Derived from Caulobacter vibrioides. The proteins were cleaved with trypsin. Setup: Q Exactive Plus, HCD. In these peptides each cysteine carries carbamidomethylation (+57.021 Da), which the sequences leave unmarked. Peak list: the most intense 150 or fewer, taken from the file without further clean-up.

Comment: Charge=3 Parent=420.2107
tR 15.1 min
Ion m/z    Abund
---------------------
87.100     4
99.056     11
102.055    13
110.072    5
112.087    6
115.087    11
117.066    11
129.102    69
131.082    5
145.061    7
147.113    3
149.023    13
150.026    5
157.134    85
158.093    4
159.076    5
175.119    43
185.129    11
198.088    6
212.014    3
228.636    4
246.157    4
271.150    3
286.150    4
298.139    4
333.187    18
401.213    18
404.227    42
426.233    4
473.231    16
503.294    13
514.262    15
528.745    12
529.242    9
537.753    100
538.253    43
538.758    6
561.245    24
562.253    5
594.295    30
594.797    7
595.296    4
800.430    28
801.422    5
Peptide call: AIERLDCPER
How sure: confident, 99%
Modified residues: only the fixed ones
Theoretical neutral mass: 1257.6136 Da
Precursor error: -2.6 ppm
Bond coverage: 6 of 9
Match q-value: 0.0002
Residues whose order the peaks leave open: R4-D6, P8-E9
Fragment matches: 102.06: imm E, 112.09: imm R-NH3, 157.13: a2, 158.09: y1-NH3, 175.12: y1, 185.13: b2, 286.15: y2-H2O, 401.21: y3, 473.23: y7++, 514.26: ERLD internal, 528.75: y8-H2O++, 529.24: y8-H2O++ 13C, 537.75: y8++, 538.25: y8++ 13C, 538.76: y8++ 13C2, 561.25: y4, 562.25: y4 13C, 594.30: y9++, 594.80: y9++ 13C, 595.30: y9++ 13C2
Another precursor seems to contribute: GSAIKPAEVASAR (3+, m/z 419.57): 145.06: b2, 246.16: y2, 333.19: y3, 404.23: y4, 503.29: y5, 800.43: y8